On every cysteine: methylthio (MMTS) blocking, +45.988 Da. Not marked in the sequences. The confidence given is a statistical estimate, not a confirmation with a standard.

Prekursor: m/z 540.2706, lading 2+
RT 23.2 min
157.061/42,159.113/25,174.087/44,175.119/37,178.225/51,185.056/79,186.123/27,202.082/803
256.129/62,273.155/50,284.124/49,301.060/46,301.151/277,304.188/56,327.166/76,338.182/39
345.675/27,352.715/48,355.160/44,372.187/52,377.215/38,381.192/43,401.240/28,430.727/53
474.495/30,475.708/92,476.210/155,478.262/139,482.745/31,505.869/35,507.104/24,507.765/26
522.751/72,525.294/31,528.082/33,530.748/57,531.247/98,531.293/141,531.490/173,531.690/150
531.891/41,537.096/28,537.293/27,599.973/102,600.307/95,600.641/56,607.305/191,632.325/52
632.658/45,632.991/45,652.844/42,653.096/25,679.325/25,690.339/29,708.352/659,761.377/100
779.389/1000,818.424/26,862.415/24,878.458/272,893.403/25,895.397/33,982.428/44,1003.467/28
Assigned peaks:
779.389 y7
202.082 b2
708.352 y6
301.151 b3
878.458 y8
607.305 y5
478.262 y4
761.377 y7-H2O
185.056 b2-NH3
430.727 y8-H2O 2+
372.187 b4
273.155 a3
284.124 b3-NH3
174.087 a2
355.160 b4-NH3
381.192 y7-H2O 2+
377.215 y3
175.119 y1
690.339 y6-H2O
345.675 y6-H2O 2+
Best candidate: SNVATETTTR
Probability correct: 99%
Intensity explained: 62% | Cleavages seen: 7 of 9 | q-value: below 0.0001 | Protein's organism: Mus musculus | Precursor neutral mass: 1078.527 Da | Residues the ladder does not order: S1-N2

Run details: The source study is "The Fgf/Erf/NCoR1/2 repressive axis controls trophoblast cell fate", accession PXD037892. The sample originates from Mus musculus. Anti-FLAG M2 co-immunoprecipitation from nuclear extracts of Tbl1x-3xFlag trophoblast stem cells; on-bead trypsin/LysC digestion; nano RSLC coupled to Orbitrap Fusion Lumos or Q Exactive HF. Sample conditions: strain: TSGFP trophoblast stem cell line; material: trophoblast stem cells; genotype: Tbl1x-3xFlag overexpression; treatment: PD0325901; dose: 3 µM; extract: anti-FLAG co-immunoprecipitation of nuclear extract, on-bead digest; method: Orbitrap Fusion Lumos. Proteolysis was carried out with trypsin. Fragmentation used: HCD.